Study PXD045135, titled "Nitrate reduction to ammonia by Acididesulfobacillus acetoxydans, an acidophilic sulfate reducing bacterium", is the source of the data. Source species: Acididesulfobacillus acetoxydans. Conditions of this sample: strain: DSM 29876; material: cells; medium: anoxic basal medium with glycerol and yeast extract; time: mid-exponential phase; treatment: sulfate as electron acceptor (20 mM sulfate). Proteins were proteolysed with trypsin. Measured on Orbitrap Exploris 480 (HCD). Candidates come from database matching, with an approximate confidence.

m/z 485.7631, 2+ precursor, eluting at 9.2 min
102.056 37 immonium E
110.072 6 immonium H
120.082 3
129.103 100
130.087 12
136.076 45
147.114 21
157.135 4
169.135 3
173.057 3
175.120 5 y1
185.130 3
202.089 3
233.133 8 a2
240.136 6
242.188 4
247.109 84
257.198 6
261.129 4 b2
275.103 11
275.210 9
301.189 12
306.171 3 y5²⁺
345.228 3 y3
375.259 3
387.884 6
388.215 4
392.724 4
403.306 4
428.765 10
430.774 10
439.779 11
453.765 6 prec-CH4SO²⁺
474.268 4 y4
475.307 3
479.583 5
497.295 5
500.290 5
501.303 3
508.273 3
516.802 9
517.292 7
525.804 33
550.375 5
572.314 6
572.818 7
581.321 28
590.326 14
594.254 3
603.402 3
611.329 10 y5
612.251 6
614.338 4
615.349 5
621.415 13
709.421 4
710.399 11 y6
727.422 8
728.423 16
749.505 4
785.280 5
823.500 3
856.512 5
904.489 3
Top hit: M(+15.99)LVHEGLR - 0.90
Mods: oxidation on M1
Theoretical neutral mass: 969.5066 Da
Mass error: +5.2 ppm
Explained intensity: 14%
Bonds covered: 5 of 7
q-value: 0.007
Protein match: Beta-lactamase domain-containing protein (DEACI_1881, A0A8S0W320)
Precursor neutral mass: 969.512 Da